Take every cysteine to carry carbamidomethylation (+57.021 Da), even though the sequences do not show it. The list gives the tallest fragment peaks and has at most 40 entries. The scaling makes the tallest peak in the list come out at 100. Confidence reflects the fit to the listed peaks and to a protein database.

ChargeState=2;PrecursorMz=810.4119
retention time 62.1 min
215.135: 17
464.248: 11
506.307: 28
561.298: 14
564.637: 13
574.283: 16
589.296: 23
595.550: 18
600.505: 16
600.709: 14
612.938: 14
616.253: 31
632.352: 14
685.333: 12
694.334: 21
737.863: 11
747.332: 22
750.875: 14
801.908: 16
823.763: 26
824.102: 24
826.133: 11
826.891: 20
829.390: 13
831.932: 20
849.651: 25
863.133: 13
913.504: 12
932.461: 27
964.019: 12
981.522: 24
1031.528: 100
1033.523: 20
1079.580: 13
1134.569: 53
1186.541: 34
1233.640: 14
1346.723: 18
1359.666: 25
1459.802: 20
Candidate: FLDNVVDANNFPVR, probability 90%
Modified residues: none
Calculated monoisotopic mass: 1618.8104 Da
Mass error: -0.7 ppm
Matched intensity: 22%
Cleavages seen: 4 of 13
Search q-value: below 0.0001
Protein's organism: Cuniculiplasma divulgatum
Residues the ladder does not order: F1-L2, D3-V5, D7-N9, N10-R14
Peak assignments:
y5	632.35
y8	932.46
y9	1031.53
y12	1359.67
b5	589.30

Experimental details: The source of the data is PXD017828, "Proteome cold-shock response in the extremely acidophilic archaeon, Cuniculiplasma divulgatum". Organism of origin: Cuniculiplasma divulgatum. Sample conditions: strain: S5 (JCM 30642T); material: cells; medium: modified DSMZ medium 88. Enzyme used for proteolysis: trypsin.